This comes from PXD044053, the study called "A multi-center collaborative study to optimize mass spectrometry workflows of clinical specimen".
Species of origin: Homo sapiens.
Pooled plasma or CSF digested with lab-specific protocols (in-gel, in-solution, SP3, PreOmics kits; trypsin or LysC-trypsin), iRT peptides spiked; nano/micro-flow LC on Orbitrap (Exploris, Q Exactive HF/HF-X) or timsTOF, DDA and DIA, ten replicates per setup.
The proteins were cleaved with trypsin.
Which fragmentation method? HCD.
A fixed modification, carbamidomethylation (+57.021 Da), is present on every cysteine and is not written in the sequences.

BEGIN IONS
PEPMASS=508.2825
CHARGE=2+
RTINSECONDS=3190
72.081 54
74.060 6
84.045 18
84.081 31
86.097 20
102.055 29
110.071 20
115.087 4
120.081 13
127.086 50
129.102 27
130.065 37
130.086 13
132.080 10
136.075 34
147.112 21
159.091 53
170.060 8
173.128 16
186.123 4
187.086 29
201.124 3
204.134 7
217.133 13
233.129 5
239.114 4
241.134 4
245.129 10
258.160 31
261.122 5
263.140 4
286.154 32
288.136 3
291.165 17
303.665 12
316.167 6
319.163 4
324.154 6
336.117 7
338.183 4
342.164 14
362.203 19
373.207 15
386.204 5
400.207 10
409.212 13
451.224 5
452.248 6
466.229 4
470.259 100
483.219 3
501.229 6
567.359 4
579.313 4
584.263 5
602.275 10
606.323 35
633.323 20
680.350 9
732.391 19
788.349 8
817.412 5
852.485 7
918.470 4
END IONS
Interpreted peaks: 84.081 is Imm-K-NH3, 86.097 is Imm-L/I, 110.071 is Imm-H, 129.102 is y1-H2O, 130.086 is y1-NH3, 136.075 is Imm-Y, 147.112 is y1, 336.117 is b3, 567.359 is y5, 852.485 is y8
Likeliest peptide: YGDLLGHLK (confidence 90%)
PTMs: none
Explained intensity: 18%
Backbone bonds with an ion: 4 of 8
Observed mass: 1014.550 Da
Residues whose order the peaks leave open: G2-D3, L5-L8